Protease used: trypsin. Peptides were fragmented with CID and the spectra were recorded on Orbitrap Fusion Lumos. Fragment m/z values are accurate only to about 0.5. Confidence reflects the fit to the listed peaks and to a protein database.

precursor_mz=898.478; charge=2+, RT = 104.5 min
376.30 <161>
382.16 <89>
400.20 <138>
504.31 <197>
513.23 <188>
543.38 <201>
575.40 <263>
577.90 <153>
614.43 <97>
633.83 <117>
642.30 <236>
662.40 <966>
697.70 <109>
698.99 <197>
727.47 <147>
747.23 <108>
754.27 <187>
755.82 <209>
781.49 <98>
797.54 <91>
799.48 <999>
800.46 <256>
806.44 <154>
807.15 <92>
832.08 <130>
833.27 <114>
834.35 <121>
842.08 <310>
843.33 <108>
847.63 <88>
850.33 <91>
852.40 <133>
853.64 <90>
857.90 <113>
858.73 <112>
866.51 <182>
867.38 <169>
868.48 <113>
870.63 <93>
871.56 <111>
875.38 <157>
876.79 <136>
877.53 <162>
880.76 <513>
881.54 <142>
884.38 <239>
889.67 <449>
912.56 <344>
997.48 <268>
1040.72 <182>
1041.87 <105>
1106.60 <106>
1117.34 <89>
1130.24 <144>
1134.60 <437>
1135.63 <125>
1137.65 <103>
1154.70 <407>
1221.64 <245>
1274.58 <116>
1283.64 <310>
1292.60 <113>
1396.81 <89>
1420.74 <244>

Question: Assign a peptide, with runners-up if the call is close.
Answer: [+42.0106]-AATNLENQLHSAQK[+229.1629], probability 0.99

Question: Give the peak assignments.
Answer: y1 (376.30); y2 (504.31); y3 (575.40); y4 (662.40); y5 (799.48); y6 (912.56); y7 (1040.72); y8 (1154.70); y8 2+ (577.90); y9 (1283.64); y10 (1396.81); y10 2+ (698.99); y12 2+ (806.44); y13 2+ (842.08); b4 (400.20); b5 (513.23); b6 (642.30); b8 (884.38); b9 (997.48); b10 (1134.60); b11 (1221.64); b12 (1292.60); b13 (1420.74); y5-H2O (781.49); y8-NH3 (1137.65); b4-H2O (382.16); b8-H2O (866.51); b12-H2O (1274.58); a10 (1106.60); precursor-H2O 2+ (889.67); y5 isotope (800.46); y7 isotope (1041.87); b10 isotope (1135.63)